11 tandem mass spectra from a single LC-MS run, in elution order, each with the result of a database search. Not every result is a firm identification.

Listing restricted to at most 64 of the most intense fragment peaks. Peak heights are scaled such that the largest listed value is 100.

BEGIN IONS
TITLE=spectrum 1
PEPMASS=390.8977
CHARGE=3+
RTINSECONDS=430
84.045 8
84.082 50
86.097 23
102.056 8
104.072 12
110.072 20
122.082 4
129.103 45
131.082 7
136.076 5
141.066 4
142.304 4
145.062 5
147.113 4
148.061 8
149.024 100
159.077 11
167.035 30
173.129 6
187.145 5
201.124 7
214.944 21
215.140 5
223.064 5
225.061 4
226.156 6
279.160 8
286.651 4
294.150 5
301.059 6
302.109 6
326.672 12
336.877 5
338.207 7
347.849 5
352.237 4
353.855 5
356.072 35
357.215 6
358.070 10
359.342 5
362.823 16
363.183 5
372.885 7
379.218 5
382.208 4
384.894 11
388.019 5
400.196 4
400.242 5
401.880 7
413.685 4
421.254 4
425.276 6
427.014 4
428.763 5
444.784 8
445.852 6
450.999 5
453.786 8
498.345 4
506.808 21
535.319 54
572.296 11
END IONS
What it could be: unassigned
Measured neutral mass: 1169.671 Da

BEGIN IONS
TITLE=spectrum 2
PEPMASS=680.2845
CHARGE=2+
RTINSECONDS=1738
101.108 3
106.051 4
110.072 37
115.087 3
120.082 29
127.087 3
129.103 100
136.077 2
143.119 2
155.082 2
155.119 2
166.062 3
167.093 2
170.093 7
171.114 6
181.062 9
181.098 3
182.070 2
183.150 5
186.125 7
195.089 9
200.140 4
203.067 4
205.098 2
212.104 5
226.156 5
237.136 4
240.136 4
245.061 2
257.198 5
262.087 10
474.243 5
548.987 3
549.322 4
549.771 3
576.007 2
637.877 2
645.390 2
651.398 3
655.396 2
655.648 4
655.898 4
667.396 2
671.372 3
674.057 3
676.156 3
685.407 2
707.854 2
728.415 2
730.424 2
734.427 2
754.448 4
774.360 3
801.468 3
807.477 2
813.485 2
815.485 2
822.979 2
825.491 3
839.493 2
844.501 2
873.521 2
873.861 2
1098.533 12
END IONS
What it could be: unknown
Measured neutral mass: 1358.554 Da

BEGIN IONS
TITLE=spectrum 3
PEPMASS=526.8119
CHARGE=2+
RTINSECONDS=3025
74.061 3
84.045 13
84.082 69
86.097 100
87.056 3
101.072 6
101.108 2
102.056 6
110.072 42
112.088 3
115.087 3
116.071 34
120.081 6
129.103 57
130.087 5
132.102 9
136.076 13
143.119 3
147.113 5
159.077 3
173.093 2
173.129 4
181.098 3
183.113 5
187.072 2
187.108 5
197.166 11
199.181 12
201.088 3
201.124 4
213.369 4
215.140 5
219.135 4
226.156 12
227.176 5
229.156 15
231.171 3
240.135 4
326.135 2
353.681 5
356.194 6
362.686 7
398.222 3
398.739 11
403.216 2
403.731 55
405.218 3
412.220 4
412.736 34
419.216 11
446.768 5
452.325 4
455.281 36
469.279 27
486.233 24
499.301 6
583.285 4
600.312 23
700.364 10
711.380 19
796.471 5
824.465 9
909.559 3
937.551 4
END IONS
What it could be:
1. REAEPKLLP (prob. 99%)
Calculated monoisotopic mass: 1051.6026 Da; Cleavages seen: 5 of 8; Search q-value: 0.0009; Protein: E3 ubiquitin-protein ligase TRIM33 (TRIM33, Q9UPN9); Protein positions: 136-144; Measured neutral mass: 1051.609 Da
Fragment assignments: 84.045 -> immonium E-H2O, 84.082 -> immonium K-NH3, 86.097 -> immonium L/I, 101.108 -> immonium K, 102.056 -> immonium E, 112.088 -> immonium R-NH3, 116.071 -> y1, 173.093 -> internal EA-CO, 199.181 -> internal LL-CO, 201.088 -> internal EA, 226.156 -> internal PK, 227.176 -> internal LL, 229.156 -> y2, 356.194 -> b6^2+, 403.731 -> b7-H2O^2+, 412.736 -> b7^2+, 452.325 -> y4-H2O, 469.279 -> b8^2+, 486.233 -> b4, 583.285 -> b5, 711.380 -> b6, 796.471 -> a7, 824.465 -> b7, 909.559 -> a8, 937.551 -> b8

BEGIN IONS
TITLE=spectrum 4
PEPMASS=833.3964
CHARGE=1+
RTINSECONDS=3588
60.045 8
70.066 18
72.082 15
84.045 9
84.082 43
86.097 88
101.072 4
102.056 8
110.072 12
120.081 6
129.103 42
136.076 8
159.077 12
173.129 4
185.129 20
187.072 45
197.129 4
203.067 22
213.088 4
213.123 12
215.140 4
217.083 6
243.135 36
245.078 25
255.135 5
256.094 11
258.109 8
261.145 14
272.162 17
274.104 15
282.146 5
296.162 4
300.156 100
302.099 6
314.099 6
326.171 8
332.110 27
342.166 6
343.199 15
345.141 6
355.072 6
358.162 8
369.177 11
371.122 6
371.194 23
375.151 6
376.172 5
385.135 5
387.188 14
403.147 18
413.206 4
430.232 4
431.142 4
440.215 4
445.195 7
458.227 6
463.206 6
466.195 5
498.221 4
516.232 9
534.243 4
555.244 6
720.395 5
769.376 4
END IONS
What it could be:
1. GELASDEL (prob. 95%)
Calculated monoisotopic mass: 832.3814 Da; Cleavages seen: 5 of 7; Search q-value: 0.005; Protein: Activating transcription factor 7-interacting protein 1 (ATF7IP, Q6VMQ6); Protein positions: 272-279; Measured neutral mass: 832.389 Da
Fragment assignments: 60.045 -> immonium S, 84.045 -> immonium E-H2O, 86.097 -> immonium L/I, 102.056 -> immonium E, 159.077 -> a2, 187.072 -> b2, 243.135 -> y2-H2O, 256.094 -> internal ASD-H2O, 261.145 -> y2, 272.162 -> a3, 274.104 -> internal ASD, 300.156 -> b3, 314.099 -> internal SDE-H2O, 332.110 -> internal SDE, 343.199 -> a4, 358.162 -> y3-H2O, 371.194 -> b4, 376.172 -> y3, 387.188 -> internal LASD, 403.147 -> internal ASDE, 430.232 -> a5, 440.215 -> b5-H2O, 445.195 -> y4-H2O, 458.227 -> b5, 463.206 -> y4, 516.232 -> y5-H2O, 534.243 -> y5, 555.244 -> b6-H2O

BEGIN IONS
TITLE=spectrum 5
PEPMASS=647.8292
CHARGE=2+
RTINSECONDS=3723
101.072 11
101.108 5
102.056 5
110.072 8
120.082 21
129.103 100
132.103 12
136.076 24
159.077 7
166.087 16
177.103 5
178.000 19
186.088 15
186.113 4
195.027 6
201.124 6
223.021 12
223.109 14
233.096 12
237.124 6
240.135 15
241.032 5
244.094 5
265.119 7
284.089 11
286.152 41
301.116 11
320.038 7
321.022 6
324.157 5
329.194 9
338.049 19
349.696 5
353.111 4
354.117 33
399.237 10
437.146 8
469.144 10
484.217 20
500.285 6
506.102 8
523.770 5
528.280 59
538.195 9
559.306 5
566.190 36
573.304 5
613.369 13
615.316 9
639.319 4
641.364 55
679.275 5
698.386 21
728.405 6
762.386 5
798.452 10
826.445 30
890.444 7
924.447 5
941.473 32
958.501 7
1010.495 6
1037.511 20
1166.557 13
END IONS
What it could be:
1. KEFQDLREVM (prob. 90%)
Calculated monoisotopic mass: 1293.6387 Da; Cleavages seen: 6 of 9; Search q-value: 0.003; Protein: mRNA export factor GLE1 (GLE1, Q53GS7); Protein positions: 182-191; Measured neutral mass: 1293.644 Da
Fragment assignments: 101.072 -> immonium Q, 101.108 -> a1, 102.056 -> immonium E, 120.082 -> immonium F, 240.135 -> b2-H2O, 523.770 -> b8^2+, 573.304 -> b9^2+, 639.319 -> p-NH3^2+, 762.386 -> y6, 890.444 -> y7, 1037.511 -> y8, 1166.557 -> y9

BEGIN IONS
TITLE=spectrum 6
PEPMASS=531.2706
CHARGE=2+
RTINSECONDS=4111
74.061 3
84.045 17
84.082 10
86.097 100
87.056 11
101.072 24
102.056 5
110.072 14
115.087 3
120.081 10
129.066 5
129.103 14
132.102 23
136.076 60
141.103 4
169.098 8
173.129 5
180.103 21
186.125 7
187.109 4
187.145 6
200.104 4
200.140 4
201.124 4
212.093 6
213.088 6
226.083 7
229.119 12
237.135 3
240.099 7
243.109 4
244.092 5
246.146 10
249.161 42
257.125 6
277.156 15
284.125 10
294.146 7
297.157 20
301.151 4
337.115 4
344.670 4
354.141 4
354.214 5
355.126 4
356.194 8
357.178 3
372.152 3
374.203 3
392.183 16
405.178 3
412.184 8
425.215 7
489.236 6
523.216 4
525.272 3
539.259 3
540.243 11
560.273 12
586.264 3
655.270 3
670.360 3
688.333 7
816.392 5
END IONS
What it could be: no confident match
Measured neutral mass: 1060.527 Da

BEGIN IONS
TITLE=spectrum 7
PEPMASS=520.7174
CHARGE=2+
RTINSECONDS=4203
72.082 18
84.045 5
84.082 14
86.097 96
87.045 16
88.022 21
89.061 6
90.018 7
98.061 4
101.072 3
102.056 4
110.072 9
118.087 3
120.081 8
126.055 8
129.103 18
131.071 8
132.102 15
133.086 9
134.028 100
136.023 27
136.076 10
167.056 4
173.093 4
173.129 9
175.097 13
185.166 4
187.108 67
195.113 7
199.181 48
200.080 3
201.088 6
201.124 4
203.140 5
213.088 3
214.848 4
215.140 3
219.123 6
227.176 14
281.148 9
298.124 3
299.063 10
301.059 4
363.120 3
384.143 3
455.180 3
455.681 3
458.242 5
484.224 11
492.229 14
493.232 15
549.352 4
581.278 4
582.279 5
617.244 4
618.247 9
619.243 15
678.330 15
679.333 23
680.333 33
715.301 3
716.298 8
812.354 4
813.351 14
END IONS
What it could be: none found
Measured neutral mass: 1039.420 Da

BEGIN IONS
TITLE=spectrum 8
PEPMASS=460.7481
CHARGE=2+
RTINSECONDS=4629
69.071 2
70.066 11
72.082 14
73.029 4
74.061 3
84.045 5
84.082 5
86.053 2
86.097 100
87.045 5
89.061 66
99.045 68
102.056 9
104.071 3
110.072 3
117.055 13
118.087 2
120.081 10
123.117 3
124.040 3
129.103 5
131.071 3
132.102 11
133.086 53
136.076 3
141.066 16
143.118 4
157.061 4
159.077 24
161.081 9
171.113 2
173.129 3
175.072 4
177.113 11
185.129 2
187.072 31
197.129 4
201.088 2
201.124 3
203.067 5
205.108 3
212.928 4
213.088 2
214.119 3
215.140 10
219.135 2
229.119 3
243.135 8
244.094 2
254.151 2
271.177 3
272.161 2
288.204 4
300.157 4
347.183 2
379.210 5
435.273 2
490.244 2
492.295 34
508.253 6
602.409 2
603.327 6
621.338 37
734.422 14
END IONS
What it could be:
1. GEIEGFRL (prob. 95%)
Calculated monoisotopic mass: 919.4763 Da; Cleavages seen: 6 of 7; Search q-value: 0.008; Protein: Transforming growth factor beta-1 proprotein (TGFB1, P01137); Protein positions: 212-219; Measured neutral mass: 919.482 Da
Fragment assignments: 84.045 -> immonium E-H2O, 86.097 -> immonium L/I, 102.056 -> immonium E, 120.081 -> immonium F, 132.102 -> y1, 159.077 -> a2, 187.072 -> b2, 215.140 -> internal EI-CO, 243.135 -> internal EI, 271.177 -> y2-NH3, 272.161 -> a3, 288.204 -> y2, 300.157 -> b3, 435.273 -> y3, 490.244 -> internal EGFR, 492.295 -> y4, 603.327 -> y5-H2O, 621.338 -> y5, 734.422 -> y6

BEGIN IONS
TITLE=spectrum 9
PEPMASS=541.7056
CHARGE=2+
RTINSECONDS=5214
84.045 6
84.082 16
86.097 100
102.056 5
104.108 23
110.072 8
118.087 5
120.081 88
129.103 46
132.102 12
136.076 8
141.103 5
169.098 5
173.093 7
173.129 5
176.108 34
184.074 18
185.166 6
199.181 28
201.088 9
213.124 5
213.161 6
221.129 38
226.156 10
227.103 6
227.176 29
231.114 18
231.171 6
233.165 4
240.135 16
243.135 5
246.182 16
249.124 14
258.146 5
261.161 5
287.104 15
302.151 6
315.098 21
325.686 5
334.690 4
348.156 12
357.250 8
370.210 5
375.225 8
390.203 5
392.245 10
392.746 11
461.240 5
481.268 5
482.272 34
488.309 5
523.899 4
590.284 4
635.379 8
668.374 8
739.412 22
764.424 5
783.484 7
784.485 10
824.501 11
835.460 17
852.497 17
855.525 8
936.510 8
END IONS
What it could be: no confident match
Measured neutral mass: 1081.397 Da

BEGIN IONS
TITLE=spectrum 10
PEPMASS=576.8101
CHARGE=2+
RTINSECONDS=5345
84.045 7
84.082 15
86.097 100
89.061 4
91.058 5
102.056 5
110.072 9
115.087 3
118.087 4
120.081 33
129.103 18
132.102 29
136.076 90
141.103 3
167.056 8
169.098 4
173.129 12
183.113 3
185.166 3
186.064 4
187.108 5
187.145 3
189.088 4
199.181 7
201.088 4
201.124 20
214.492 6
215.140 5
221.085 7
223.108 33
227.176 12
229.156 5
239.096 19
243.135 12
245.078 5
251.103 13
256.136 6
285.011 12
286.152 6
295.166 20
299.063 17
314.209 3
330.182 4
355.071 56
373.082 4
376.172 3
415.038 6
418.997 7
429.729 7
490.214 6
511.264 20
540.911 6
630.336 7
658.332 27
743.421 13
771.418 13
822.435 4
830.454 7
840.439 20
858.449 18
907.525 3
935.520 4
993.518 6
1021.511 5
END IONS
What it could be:
1. REPQFISYL (prob. 95%)
Calculated monoisotopic mass: 1151.5975 Da; Cleavages seen: 6 of 8; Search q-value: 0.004; Protein: DNA replication ATP-dependent helicase/nuclease DNA2 (DNA2, P51530); Protein positions: 599-607; Measured neutral mass: 1151.606 Da
Fragment assignments: 84.045 -> immonium E-H2O, 86.097 -> immonium L/I, 102.056 -> immonium E, 120.081 -> immonium F, 132.102 -> y1, 136.076 -> immonium Y, 173.129 -> internal IS-CO, 183.113 -> internal IS-H2O, 201.124 -> internal IS, 223.108 -> internal SY-CO, 251.103 -> internal SY, 256.136 -> b4^2+, 286.152 -> b2, 295.166 -> y2, 429.729 -> b7^2+, 511.264 -> b4, 630.336 -> a5, 658.332 -> b5, 743.421 -> a6, 771.418 -> b6, 830.454 -> a7, 840.439 -> b7-H2O, 858.449 -> b7, 993.518 -> a8, 1021.511 -> b8

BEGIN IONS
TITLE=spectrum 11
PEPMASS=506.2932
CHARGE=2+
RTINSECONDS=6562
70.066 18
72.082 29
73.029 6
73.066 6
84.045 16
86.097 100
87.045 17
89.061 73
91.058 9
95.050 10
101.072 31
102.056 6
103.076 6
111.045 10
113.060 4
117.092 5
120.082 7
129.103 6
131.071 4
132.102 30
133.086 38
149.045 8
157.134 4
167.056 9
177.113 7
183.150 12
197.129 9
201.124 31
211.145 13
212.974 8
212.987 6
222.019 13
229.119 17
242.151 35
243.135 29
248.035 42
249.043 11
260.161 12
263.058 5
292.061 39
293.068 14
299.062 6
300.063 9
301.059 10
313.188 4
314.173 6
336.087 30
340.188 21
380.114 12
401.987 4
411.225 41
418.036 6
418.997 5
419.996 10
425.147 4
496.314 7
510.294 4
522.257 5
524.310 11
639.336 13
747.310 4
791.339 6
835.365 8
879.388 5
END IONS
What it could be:
1. VEPLEAIQL (prob. 75%)
Measured neutral mass: 1010.572 Da
Fragment assignments: 70.066 -> immonium P, 72.082 -> immonium V, 84.045 -> immonium E-H2O, 86.097 -> immonium L/I, 101.072 -> immonium Q, 102.056 -> immonium E, 132.102 -> y1, 201.124 -> a2, 229.119 -> b2, 242.151 -> y2-H2O, 243.135 -> y2-NH3, 260.161 -> y2, 313.188 -> internal AIQ, 314.173 -> internal LEA, 340.188 -> internal EPL, 411.225 -> internal PLEA, 524.310 -> internal PLEAI, 639.336 -> b6

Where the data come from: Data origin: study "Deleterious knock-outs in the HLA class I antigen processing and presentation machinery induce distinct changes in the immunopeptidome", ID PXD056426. The specimen is from Homo sapiens. Which protease was used? None; the peptides were measured undigested. Run on Q Exactive HF, fragmented with HCD.